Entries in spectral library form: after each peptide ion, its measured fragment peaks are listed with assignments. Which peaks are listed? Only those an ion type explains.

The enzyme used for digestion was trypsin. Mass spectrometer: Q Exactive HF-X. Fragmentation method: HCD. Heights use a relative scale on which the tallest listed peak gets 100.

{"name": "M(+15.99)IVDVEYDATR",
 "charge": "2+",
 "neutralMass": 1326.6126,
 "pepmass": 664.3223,
 "masses": [175.1214, 233.1349, 261.1302, 347.2090, 360.1993, 462.2364, 475.2279, 625.3023, 632.3240, 754.3466, 853.4164, 968.4440, 1067.5139],
 "heights": [28, 100, 38, 15, 25, 6, 10, 14, 7, 25, 23, 50, 65],
 "ann": ["y1", "a2", "b2", "y3", "b3", "y4", "b4", "y5", "precursor-CH4SO^2+", "y6", "y7", "y8", "y9"]}
Probability: 99%